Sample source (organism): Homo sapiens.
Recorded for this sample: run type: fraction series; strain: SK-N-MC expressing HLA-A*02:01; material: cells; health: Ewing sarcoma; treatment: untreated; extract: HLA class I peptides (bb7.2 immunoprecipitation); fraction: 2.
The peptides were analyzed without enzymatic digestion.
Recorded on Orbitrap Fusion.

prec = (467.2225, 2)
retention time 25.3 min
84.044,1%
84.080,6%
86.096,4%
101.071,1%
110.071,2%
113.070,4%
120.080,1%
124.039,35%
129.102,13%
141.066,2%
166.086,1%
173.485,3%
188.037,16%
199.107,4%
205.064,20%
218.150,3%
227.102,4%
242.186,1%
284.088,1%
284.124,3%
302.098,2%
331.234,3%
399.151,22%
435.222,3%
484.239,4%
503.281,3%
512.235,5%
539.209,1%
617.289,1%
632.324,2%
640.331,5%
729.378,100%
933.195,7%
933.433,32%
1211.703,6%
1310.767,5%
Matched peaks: 218.150 (y2); 331.234 (y3); 503.281 (y5); 632.324 (y6); 729.378 (y7); 205.064 (b2); 141.066 (b2-CH4SO); 539.209 (b6-CH4SO); 435.222 (precursor-CH4SO++); 933.433 (precursor); 199.107 (int. PE-CO); 227.102 (int. PE); 242.186 (int. IK); 284.088 (int. EGD-H2O); 284.124 (int. PEG); 302.098 (int. EGD); 399.151 (int. PEGD); 512.235 (int. PEGDI); 640.331 (int. PEGDIK); 84.044 (immonium E-H2O); 84.080 (immonium K-NH3); 86.096 (immonium L/I)
Best match: GM(ox)PEGDIKA (0.99)
Mods: oxidation on M2; Elemental formula: C38H64N10O15S; Precursor mass error: +3.3 ppm; Explained intensity: 70%; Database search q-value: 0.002; Species: Homo sapiens